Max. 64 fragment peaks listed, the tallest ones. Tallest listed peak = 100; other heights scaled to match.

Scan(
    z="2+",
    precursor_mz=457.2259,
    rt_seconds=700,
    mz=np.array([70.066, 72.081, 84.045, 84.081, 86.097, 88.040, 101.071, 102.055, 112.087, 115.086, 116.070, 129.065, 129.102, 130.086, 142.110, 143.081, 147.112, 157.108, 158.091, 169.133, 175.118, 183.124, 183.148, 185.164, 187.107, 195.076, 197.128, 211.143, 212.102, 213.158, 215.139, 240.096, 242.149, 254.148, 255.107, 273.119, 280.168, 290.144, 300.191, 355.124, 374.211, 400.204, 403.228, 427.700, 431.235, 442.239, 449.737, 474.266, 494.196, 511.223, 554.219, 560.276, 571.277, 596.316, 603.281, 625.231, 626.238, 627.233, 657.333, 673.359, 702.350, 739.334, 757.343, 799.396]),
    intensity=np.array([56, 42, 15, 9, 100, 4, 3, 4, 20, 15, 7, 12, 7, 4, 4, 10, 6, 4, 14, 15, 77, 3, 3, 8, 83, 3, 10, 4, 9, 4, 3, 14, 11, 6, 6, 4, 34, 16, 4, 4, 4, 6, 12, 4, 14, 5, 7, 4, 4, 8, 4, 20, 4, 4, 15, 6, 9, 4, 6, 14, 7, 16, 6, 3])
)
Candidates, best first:
1) (-17.03)-QQDRIDR (prob. 0.98)
Modified residues: cyclisation to pyroglutamate on the N-terminus
Chemical formula: C36H60N14O14
Explained intensity: 43%
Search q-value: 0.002
Source protein: Uncharacterized protein (NITMOv2_1027, A0A0K2G931)
Protein's organism: Nitrospira moscoviensis
Order not shown by the fragments: Q1-Q2
What each peak is: 84.045 is a1 | 86.097 is imm L/I | 88.040 is imm D | 101.071 is imm Q | 112.087 is imm R-NH3 | 157.108 is y1-H2O | 158.091 is y1-NH3 | 175.118 is y1 | 212.102 is a2 | 240.096 is b2 | 273.119 is y2-NH3 | 280.168 is y4++ | 290.144 is y2 | 355.124 is b3 | 403.228 is y3 | 494.196 is b4-NH3 | 511.223 is b4 | 657.333 is y5-NH3 | 739.334 is b6
Probably co-isolated: AAVIEGAQR, 2+, precursor 457.75. Ions: 143.081 is b2 | 242.149 is b3 | 374.211 is y3 | 431.235 is y4 | 560.276 is y5 | 673.359 is y6

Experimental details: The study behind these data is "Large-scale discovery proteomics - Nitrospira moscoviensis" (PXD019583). Sample source (organism): Nitrospira moscoviensis. Conditions of this sample: run type: fraction series; strain: M-1; genome: NZ_CP011801.1; material: cells; medium: NOB mineral salts medium with nitrite; setting: membrane bioreactor, steady state; extract: soluble protein fraction, high pH reversed-phase fractionated; fraction: high pH fraction 1. The enzyme used for digestion was trypsin. The mass spectrometer was Q Exactive.